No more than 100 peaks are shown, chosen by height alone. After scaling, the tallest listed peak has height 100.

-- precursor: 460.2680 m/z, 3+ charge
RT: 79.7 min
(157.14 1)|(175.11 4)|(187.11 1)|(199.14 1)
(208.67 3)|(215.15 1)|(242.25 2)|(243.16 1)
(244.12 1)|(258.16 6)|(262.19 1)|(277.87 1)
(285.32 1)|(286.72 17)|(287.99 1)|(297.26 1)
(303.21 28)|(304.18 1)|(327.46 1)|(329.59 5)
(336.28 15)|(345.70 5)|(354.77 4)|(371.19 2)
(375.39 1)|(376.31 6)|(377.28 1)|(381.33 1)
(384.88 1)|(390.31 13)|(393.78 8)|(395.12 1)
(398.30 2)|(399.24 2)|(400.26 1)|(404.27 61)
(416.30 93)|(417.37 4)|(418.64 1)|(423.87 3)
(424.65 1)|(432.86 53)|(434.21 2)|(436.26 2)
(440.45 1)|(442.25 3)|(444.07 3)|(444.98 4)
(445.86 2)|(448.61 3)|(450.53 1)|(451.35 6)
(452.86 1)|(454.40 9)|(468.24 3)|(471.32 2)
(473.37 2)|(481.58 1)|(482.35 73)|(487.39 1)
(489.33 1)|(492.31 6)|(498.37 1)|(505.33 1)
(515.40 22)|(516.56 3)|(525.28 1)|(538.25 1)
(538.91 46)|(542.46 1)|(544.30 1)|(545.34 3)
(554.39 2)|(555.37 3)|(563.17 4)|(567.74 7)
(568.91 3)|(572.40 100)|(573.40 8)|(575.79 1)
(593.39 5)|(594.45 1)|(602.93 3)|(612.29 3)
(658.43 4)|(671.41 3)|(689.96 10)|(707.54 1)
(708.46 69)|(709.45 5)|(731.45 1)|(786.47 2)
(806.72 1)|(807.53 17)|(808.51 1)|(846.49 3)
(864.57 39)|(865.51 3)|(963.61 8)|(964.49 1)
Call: [TMT6plex]-YVTDVGVLQR
Conf.: confident, 99%
Molecular formula: C59[13C]4H104N15[15N]O18
Mass error: +0.2 ppm
Matched intensity: 83%
Source protein: Cell division control protein 45 homolog (CDC45, O75419)
Measured neutral mass: 1377.782 Da
Peak assignments: 175.11 is y1, 208.67 is y3++, 286.72 is y5++, 303.21 is y2, 336.28 is y6++, 393.78 is y7++, 404.27 is b5++, 416.30 is y3, 417.37 is y3 M+1, 423.87 is b6-H2O++, 432.86 is b6++, 454.40 is precursor-H2O+++, 473.37 is b7-H2O++, 482.35 is b7++, 492.31 is b2, 515.40 is y4, 516.56 is y4 M+1, 538.91 is b8++, 555.37 is y5-NH3, 572.40 is y5, 573.40 is y5 M+1, 593.39 is b3, 594.45 is b3 M+1, 602.93 is b9++, 671.41 is y6, 708.46 is b4, 709.45 is b4 M+1, 807.53 is b5, 808.51 is b5 M+1, 846.49 is b6-H2O, 864.57 is b6, 865.51 is b6 M+1, 963.61 is b7, 964.49 is b7 M+1

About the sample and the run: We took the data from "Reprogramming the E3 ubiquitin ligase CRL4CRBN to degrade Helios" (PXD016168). The sample was obtained from Homo sapiens. Sample details: run type: fraction series; strain: Jurkat; material: cells; health: T-cell acute lymphoblastic leukemia cell line; time: 4 hours; tmt channels: vehicle (DMSO) x3, ALV1 1 µM, ALV2 1 µM; fraction: 15. Protease used: trypsin. Spectra were acquired by CID fragmentation; the instrument was Orbitrap Fusion Lumos. Low-resolution MS/MS; allow 0.5 m/z on fragment masses.